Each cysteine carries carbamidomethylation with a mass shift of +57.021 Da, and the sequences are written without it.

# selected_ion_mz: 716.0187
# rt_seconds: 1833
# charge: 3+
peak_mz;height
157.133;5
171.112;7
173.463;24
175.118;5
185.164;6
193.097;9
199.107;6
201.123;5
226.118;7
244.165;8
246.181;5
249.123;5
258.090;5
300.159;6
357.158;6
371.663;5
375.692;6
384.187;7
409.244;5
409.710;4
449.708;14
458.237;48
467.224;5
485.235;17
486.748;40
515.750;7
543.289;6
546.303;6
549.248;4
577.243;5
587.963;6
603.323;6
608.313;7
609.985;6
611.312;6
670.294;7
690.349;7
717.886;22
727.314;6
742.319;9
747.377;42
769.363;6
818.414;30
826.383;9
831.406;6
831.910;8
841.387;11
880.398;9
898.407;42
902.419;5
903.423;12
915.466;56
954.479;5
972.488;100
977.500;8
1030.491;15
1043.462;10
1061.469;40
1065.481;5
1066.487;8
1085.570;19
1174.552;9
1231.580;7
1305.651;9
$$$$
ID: TPTGQPCVGYIGPAGSGHYVK
Est. probability: 0.95
Formula: C95H144N26O29S | Theoretical neutral mass: 2145.0313 Da | Matched intensity: 72% | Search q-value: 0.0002 | Observed mass: 2145.034 Da | Residues the ladder does not order: T1-P2, T3-Q5, P6-C7, V20-K21
Fragment annotation:
a2+: 171.11
b2+: 199.11
int QP: 226.12
y2+: 246.18
int PC: 258.09
int PCV: 357.16
int PTGQ: 384.19
y3+: 409.24
y8++: 409.71
y9++: 458.24
b5-H2O+: 467.22
b5+: 485.24
y10++: 486.75
y11++: 543.29
y4+: 546.30
int PCVGY: 577.24
y5+: 603.32
y6+: 690.35
b7+: 742.32
y7+: 747.38
y8+: 818.41
y16++: 831.41
y16++ M+1: 831.91
b8+: 841.39
b9-H2O+: 880.40
b9+: 898.41
y9+: 915.47
y10-H2O+: 954.48
y10+: 972.49
b10-H2O+: 1043.46
b10+: 1061.47
y11+: 1085.57
b11+: 1174.55
b12+: 1231.58
y13+: 1305.65

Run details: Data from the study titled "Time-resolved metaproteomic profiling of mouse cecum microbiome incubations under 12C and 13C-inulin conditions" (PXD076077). The peptides come from proteins digested with trypsin. For these measurements the instrument was Orbitrap Fusion and fragmentation was done by HCD.